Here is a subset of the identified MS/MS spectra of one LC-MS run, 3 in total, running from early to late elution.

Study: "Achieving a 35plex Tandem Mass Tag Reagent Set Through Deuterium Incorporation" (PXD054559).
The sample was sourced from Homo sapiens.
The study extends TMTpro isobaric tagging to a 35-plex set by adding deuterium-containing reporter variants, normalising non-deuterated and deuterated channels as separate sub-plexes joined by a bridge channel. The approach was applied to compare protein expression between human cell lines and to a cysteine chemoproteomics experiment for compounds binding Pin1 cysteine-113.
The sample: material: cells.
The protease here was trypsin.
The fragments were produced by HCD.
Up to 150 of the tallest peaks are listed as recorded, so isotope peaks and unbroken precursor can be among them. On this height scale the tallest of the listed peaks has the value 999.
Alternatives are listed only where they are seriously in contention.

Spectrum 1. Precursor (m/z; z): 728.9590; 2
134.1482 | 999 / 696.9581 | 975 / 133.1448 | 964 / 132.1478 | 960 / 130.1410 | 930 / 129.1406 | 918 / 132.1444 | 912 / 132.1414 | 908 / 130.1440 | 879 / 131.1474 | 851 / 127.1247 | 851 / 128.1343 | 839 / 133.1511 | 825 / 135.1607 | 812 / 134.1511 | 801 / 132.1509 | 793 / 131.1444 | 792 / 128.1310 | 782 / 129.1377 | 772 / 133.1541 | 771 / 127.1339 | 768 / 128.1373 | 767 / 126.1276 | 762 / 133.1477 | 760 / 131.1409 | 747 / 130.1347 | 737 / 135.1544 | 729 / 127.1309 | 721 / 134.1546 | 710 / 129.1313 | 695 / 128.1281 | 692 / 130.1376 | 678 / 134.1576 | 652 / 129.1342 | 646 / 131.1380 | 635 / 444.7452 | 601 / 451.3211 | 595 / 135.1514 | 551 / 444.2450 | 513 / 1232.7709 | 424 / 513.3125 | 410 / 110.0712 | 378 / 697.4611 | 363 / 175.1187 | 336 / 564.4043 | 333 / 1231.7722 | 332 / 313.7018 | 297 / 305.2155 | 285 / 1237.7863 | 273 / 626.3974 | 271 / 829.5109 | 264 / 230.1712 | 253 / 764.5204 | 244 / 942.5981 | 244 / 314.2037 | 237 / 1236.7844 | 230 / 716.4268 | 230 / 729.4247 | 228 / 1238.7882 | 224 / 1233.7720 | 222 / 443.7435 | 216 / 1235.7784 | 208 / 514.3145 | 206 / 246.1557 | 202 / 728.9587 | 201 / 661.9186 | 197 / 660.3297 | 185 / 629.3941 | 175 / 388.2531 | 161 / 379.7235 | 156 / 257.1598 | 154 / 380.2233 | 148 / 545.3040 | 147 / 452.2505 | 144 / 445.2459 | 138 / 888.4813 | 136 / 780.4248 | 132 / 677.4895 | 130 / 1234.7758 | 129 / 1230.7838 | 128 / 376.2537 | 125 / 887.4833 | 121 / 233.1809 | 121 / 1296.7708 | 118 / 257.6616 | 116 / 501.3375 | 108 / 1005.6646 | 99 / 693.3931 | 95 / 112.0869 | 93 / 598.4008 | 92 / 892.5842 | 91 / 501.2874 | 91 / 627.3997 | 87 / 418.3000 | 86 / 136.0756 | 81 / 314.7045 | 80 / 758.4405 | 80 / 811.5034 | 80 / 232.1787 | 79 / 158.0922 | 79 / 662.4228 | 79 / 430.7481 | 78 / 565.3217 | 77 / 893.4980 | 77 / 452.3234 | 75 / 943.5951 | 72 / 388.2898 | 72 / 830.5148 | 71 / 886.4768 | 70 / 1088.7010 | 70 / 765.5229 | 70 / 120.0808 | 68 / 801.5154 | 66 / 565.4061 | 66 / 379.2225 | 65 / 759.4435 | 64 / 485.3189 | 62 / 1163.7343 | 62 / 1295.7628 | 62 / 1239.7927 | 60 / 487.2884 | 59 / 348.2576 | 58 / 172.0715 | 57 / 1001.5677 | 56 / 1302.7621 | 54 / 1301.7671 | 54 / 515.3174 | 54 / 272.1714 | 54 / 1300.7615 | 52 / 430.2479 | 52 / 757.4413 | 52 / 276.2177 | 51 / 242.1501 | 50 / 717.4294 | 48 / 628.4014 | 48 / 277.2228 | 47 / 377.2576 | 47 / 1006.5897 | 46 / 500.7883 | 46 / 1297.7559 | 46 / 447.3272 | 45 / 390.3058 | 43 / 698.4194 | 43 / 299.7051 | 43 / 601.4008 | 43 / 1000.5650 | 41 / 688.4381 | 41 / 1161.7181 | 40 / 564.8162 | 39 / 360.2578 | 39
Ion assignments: reporter = 126.1276, reporter = 127.1247, reporter = 127.1309, reporter = 127.1339, reporter = 128.1281, reporter = 128.1310, reporter = 128.1343, reporter = 128.1373, reporter = 129.1313, reporter = 129.1342, reporter = 129.1377, reporter = 129.1406, reporter = 130.1347, reporter = 130.1376, reporter = 130.1410, reporter = 130.1440, reporter = 131.1380, reporter = 131.1409, reporter = 131.1444, reporter = 131.1474, reporter = 132.1414, reporter = 132.1444, reporter = 132.1478, reporter = 132.1509, reporter = 133.1448, reporter = 133.1477, reporter = 133.1511, reporter = 133.1541, reporter = 134.1482, reporter = 134.1511, reporter = 134.1546, reporter = 134.1576, reporter = 135.1514, reporter = 135.1544, reporter = 135.1607, tag ion = 305.2155, y1 = 451.3211, b1 = 452.2505, y1 M+1 = 452.3234, b2-CH4SO = 501.3375, y2 = 564.4043, y2 M+1 = 565.4061, b3-CH4SO = 629.3941, y3 = 677.4895, b3 = 693.3931, prec-CH4SO^2+ = 696.9581, prec-CH4SO^2+ M+1 = 697.4611, b4-CH4SO = 716.4268, b4-CH4SO M+1 = 717.4294, prec^2+ = 728.9587, y4 = 764.5204, y4 M+1 = 765.5229, b4 = 780.4248, b5-CH4SO = 829.5109, b5-CH4SO M+1 = 830.5148, y5 = 892.5842, b6-CH4SO = 942.5981, b6-CH4SO M+1 = 943.5951, y6 = 1005.6646, b6 = 1006.5897
Rank 1: (tmtpro)-M(ox)LQSLLK(tmtpro) (prob. 0.85)
Explained intensity: 74%; Bonds covered: 6 of 6; Neutral mass: 1455.903 Da; Order not shown by the fragments: none

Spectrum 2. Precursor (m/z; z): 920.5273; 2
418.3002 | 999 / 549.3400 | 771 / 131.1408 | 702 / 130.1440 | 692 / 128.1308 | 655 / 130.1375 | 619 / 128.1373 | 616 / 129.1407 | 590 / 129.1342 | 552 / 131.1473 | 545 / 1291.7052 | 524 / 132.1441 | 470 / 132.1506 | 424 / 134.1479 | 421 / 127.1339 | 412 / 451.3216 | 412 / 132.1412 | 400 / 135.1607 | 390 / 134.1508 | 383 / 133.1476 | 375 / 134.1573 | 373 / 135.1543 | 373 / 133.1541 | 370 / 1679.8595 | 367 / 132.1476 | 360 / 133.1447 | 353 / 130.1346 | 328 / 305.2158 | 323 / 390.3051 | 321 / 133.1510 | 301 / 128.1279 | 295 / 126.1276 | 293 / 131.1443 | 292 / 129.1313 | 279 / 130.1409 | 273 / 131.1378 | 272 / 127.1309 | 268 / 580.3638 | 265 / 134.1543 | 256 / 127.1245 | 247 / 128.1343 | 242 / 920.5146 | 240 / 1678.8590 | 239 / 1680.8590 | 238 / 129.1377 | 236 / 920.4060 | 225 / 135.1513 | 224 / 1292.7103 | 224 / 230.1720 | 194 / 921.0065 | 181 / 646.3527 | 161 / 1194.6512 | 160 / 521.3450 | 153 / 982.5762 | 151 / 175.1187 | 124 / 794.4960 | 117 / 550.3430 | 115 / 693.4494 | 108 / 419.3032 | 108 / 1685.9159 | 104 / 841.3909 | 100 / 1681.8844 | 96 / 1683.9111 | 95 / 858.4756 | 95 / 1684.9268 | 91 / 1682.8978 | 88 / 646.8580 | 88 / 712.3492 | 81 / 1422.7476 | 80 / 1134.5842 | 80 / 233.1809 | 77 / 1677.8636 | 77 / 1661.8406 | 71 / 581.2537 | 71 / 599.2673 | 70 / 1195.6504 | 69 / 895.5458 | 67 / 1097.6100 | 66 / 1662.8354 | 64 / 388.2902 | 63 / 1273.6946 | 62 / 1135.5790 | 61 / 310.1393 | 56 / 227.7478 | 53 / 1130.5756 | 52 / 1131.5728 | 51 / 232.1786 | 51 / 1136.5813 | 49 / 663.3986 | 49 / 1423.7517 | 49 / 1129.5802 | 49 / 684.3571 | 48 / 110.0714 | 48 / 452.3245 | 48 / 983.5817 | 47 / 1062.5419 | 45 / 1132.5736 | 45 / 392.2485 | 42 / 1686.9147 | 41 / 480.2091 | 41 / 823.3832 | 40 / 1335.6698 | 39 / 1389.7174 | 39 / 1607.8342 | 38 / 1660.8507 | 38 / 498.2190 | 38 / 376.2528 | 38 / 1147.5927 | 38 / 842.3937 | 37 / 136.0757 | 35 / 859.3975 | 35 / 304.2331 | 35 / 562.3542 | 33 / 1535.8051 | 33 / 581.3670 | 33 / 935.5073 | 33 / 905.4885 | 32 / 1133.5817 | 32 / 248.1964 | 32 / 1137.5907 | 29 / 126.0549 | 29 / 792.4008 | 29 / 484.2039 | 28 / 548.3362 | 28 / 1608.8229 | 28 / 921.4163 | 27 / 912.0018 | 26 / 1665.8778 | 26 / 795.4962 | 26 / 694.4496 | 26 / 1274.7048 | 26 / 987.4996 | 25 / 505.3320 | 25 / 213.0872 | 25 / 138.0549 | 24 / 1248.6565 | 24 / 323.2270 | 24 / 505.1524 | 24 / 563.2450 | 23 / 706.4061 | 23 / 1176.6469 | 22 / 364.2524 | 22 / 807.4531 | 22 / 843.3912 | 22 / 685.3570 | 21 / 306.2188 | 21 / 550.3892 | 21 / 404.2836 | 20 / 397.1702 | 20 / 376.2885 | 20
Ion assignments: reporter = 126.1276, reporter = 127.1245, reporter = 127.1309, reporter = 127.1339, reporter = 128.1279, reporter = 128.1308, reporter = 128.1343, reporter = 128.1373, reporter = 129.1313, reporter = 129.1342, reporter = 129.1377, reporter = 129.1407, reporter = 130.1346, reporter = 130.1375, reporter = 130.1409, reporter = 130.1440, reporter = 131.1378, reporter = 131.1408, reporter = 131.1443, reporter = 131.1473, reporter = 132.1412, reporter = 132.1441, reporter = 132.1476, reporter = 132.1506, reporter = 133.1447, reporter = 133.1476, reporter = 133.1510, reporter = 133.1541, reporter = 134.1479, reporter = 134.1508, reporter = 134.1543, reporter = 134.1573, reporter = 135.1513, reporter = 135.1543, reporter = 135.1607, PD internal = 213.0872, tag ion = 305.2158, tag ion M+1 = 306.2188, PPD internal = 310.1393, a1 = 390.3051, PPDS internal = 397.1702, b1 = 418.3002, b1 M+1 = 419.3032, y1 = 451.3216, y1 M+1 = 452.3245, PPDST internal = 498.2190, a2 = 521.3450, b2 = 549.3400, b2 M+1 = 550.3430, y2-H2O = 562.3542, y2 = 580.3638, y2 M+1 = 581.3670, PPDSTT internal = 599.2673, y9^2+ = 646.3527, y9^2+ M+1 = 646.8580, y3 = 693.4494, y3 M+1 = 694.4496, y4 = 794.4960, y4 M+1 = 795.4962, b5 = 858.4756, y5 = 895.5458, prec-NH3^2+ = 912.0018, y6 = 982.5762, y6 M+1 = 983.5817, y7 = 1097.6100, b8-H2O = 1129.5802, b8-H2O M+1 = 1130.5756, b8-H2O M+2 = 1131.5728, b8-H2O M+3 = 1132.5736, b8 = 1147.5927, y8-H2O = 1176.6469, y8 = 1194.6512, y8 M+1 = 1195.6504, y9-H2O = 1273.6946, y9-H2O M+1 = 1274.7048, y9 = 1291.7052, y9 M+1 = 1292.7103, b10 = 1389.7174, y10 = 1422.7476, y10 M+1 = 1423.7517
Rank 1: (tmtpro)-LMPPDSTTIEK(tmtpro) (prob. 0.99)
Explained intensity: 82%; Bonds covered: 10 of 10; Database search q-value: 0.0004; Neutral mass: 1839.040 Da; Order not shown by the fragments: none

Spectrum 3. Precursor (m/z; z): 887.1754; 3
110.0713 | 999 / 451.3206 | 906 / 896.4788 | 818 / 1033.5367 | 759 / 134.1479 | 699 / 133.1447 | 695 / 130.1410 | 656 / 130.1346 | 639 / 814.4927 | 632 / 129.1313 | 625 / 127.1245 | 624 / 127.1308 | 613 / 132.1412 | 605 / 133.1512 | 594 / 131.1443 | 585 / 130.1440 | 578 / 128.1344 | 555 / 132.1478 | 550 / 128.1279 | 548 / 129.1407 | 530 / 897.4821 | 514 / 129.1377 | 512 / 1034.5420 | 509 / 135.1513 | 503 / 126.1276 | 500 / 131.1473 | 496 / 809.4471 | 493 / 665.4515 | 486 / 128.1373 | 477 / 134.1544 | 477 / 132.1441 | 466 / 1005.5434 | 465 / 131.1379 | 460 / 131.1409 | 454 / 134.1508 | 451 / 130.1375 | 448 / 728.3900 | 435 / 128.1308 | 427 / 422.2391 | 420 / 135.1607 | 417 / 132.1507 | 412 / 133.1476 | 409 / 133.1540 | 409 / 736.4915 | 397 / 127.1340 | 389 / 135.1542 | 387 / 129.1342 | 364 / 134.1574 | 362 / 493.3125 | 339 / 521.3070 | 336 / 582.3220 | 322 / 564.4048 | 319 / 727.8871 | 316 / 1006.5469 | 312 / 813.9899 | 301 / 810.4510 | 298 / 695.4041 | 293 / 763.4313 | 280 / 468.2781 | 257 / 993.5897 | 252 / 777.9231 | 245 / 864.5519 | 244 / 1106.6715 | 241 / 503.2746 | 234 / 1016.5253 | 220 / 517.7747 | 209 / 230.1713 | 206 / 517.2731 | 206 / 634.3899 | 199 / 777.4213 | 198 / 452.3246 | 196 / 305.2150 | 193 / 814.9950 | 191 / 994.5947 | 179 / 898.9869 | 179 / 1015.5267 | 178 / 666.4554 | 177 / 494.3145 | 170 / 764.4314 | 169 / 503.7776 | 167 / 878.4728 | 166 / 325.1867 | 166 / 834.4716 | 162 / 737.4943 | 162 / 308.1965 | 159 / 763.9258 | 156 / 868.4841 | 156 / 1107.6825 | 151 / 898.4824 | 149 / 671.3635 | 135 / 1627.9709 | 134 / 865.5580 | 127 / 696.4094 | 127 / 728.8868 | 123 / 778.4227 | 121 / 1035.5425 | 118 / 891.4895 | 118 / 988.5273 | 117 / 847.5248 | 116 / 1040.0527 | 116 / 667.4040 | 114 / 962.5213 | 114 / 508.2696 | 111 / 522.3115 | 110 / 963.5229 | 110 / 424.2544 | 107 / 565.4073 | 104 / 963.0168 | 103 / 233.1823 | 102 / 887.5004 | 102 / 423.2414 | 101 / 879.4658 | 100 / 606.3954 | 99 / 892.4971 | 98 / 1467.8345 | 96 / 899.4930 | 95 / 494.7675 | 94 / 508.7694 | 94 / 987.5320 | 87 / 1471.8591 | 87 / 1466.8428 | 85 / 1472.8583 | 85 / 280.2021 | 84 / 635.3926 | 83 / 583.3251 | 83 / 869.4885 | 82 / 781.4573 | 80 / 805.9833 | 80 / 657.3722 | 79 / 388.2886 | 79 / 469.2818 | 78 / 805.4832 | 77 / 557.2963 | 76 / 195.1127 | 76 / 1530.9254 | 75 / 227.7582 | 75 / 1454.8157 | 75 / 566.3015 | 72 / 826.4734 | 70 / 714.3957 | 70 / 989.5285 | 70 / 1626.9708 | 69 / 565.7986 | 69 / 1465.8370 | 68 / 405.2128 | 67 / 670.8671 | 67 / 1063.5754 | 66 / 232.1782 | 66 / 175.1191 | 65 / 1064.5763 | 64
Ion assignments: imm. H = 110.0713, reporter = 126.1276, reporter = 127.1245, reporter = 127.1308, reporter = 127.1340, reporter = 128.1279, reporter = 128.1308, reporter = 128.1344, reporter = 128.1373, reporter = 129.1313, reporter = 129.1342, reporter = 129.1377, reporter = 129.1407, reporter = 130.1346, reporter = 130.1375, reporter = 130.1410, reporter = 130.1440, reporter = 131.1379, reporter = 131.1409, reporter = 131.1443, reporter = 131.1473, reporter = 132.1412, reporter = 132.1441, reporter = 132.1478, reporter = 132.1507, reporter = 133.1447, reporter = 133.1476, reporter = 133.1512, reporter = 133.1540, reporter = 134.1479, reporter = 134.1508, reporter = 134.1544, reporter = 134.1574, reporter = 135.1513, reporter = 135.1542, reporter = 135.1607, PP internal = 195.1127, tag ion = 305.2150, PPL internal = 308.1965, PLN internal = 325.1867, PPLN internal = 422.2391, PPLN internal M+1 = 423.2414, PLNV internal = 424.2544, y1 = 451.3206, y1 M+1 = 452.3246, b1 = 468.2781, b1 M+1 = 469.2818, b6-H2O^2+ = 508.2696, b6-H2O^2+ M+1 = 508.7694, b6^2+ = 517.2731, b6^2+ M+1 = 517.7747, PPLNV internal = 521.3070, PPLNV internal M+1 = 522.3115, y2 = 564.4048, y2 M+1 = 565.4073, b7^2+ = 565.7986, b7^2+ M+1 = 566.3015, b2 = 582.3220, b2 M+1 = 583.3251, PPLNVL internal = 634.3899, PPLNVL internal M+1 = 635.3926, y3 = 665.4515, y3 M+1 = 666.4554, a3 = 667.4040, b9^2+ = 670.8671, b3 = 695.4041, b3 M+1 = 696.4094, b10^2+ = 727.8871, b10^2+ M+1 = 728.3900, b10^2+ M+2 = 728.8868, y4 = 736.4915, y4 M+1 = 737.4943, b11^2+ = 777.4213, b11^2+ M+1 = 777.9231, b11^2+ M+2 = 778.4227, a4 = 781.4573, y12-NH3^2+ = 805.4832, y12-NH3^2+ M+1 = 805.9833, b4 = 809.4471, b4 M+1 = 810.4510, y12^2+ = 813.9899, y5-NH3 = 847.5248, y5 = 864.5519, y5 M+1 = 865.5580, a5 = 868.4841, a5 M+1 = 869.4885, b5-H2O = 878.4728, b5 = 896.4788, b5 M+1 = 897.4821, b5 M+2 = 898.4824, b5 M+3 = 899.4930, b14^2+ = 962.5213, b14^2+ M+1 = 963.0168, b14^2+ M+2 = 963.5229, y6 = 993.5897, y6 M+1 = 994.5947, a6 = 1005.5434, a6 M+1 = 1006.5469, b6-H2O = 1015.5267, b6-H2O M+1 = 1016.5253, b6 = 1033.5367, b6 M+1 = 1034.5420, b6 M+2 = 1035.5425, b16-NH3^2+ = 1040.0527, y7 = 1106.6715, y7 M+1 = 1107.6825, y12 = 1626.9708, y12 M+1 = 1627.9709
Rank 1: (tmtpro)-YNLNSHPPLNVLEQATIK(tmtpro) (prob. 0.99)
Explained intensity: 87%; Bonds covered: 16 of 17; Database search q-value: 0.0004; Neutral mass: 2658.504 Da; Order not shown by the fragments: P8-L9